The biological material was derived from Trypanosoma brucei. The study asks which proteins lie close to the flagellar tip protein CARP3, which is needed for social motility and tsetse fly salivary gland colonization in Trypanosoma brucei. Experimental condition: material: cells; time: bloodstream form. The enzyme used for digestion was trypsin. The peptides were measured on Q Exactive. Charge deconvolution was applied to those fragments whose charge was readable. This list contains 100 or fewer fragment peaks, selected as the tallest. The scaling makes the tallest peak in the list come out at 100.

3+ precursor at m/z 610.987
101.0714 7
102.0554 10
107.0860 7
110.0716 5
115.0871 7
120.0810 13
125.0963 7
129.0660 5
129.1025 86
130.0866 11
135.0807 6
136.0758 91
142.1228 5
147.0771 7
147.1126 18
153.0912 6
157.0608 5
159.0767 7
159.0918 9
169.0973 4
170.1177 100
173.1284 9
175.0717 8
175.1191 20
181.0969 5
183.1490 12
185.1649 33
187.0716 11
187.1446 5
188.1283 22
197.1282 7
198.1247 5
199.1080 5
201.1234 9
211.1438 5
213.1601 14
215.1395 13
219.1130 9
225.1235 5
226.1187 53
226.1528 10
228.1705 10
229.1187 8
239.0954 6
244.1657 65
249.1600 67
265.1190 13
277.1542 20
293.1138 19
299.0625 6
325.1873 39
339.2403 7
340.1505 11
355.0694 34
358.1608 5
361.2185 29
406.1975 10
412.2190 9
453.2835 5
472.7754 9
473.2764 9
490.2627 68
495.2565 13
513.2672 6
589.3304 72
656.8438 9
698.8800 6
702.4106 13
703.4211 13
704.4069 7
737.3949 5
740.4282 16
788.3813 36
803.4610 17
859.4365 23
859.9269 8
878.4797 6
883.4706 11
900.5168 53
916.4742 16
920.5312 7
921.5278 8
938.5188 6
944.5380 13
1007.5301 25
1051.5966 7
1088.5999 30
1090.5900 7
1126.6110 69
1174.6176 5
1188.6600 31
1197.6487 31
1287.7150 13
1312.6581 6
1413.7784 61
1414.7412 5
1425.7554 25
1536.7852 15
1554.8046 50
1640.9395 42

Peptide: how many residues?
Length: 16 residues.

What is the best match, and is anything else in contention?
IYELDAPLKGEETQPK
Confidence: secure

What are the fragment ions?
{"136.0758": "imm(Y)", "129.1025": "y1-H2O+", "1126.6110": "y10+", "249.1600": "a2+", "244.1657": "y2+", "1554.8046": "y14+", "788.3813": "y7+", "1197.6487": "y11+", "1425.7554": "y13+", "859.4365": "y15++", "277.1542": "b2+", "147.1126": "y1+", "916.4742": "y8+", "1536.7852": "y14-H2O+", "340.1505": "internal-ELD-H2O", "130.0866": "y1-NH3+", "406.1975": "b3+", "102.0554": "imm(E)", "226.1528": "y2-H2O+", "656.8438": "y12++", "473.2764": "y4+", "339.2403": "internal-PLK", "101.0714": "imm(Q)", "358.1608": "internal-ELD"}

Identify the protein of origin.
leucine--tRNA ligase (Tb11.02.1210, Q386D9), residues 25 to 40.

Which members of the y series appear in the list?
y1, y2, y4, y7, y8, y10, y11, y12, y13, y14 and y15.